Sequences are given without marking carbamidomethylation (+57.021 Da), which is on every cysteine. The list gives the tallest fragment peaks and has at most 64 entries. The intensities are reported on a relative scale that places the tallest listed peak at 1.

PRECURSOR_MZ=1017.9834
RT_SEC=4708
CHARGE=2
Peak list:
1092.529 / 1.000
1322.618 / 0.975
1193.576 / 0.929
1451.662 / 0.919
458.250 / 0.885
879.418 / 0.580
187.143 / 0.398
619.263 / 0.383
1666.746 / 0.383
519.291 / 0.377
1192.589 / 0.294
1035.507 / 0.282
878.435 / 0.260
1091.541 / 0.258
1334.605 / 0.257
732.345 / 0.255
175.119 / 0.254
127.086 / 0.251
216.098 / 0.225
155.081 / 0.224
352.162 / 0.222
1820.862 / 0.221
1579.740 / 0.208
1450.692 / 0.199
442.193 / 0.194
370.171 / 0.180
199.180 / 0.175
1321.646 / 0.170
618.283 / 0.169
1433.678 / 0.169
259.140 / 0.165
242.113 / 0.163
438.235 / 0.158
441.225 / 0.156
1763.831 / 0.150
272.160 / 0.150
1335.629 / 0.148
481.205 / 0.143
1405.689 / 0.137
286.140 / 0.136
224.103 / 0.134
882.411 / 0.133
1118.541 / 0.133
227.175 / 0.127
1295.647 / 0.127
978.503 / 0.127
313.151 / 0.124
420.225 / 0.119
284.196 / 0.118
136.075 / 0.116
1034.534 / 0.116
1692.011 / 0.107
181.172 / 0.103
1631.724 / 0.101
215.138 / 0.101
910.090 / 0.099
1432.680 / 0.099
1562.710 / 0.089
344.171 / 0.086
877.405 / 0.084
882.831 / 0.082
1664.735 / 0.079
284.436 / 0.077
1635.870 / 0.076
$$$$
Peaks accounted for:
* 175.119 = y1+ +R
* 458.250 = y3+ +PW
* 618.283 = y4+ +C
* 878.435 = y6+ +FL
* 1034.534 = y8+ +GV
* 1091.541 = y9+ +G
* 1192.589 = y10+ +T
* 1321.646 = y11+ +E
* 1450.692 = y12+ +E
* 1579.740 = y13+ +Q[Deamidated]
* 1666.746 = y14+ +S
* 1763.831 = y15+ +P
* 882.411 = y15++
* 1820.862 = y16+ +G
* 215.138 = b2+ +TL
* 272.160 = b3+ +G
* 344.171 = y2-NH3+
* 441.225 = y3-NH3+
* 1432.680 = y12-H2O+
* 1433.678 = y12-NH3+
* 1562.710 = y13-NH3+
* 438.235 = b5-H2O+
* 187.143 = a2+
* 216.098 = internal TGG
* 224.103 = internal GPS-H2O
* 242.113 = internal GPS
Best match: TLGPSQ[Deamidated]EETGGVFLCPWR
P(correct): 99%
Next best: n/a
Elemental formula: C90H135N23O29S
Calculated mass: 2033.9517 Da
Precursor mass error: +0.3 ppm
Explained intensity: 37%
Protein: Integrin alpha-IIb (ITGA2B, P08514)
Protein positions: 73-90
Neutral mass: 2033.952 Da
Residues whose order the peaks leave open: T1-L2, G11-V12, F13-L14, P16-W17

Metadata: The specimen is from Homo sapiens. Sample details: clinical group: histologically normal; time: adult; material: platelets; extract: SDS-PAGE gel protein fractionation; method: gel fractionation, LTQ Orbitrap Elite; fraction: 09. The digestion used trypsin. How were the ions fragmented? By HCD.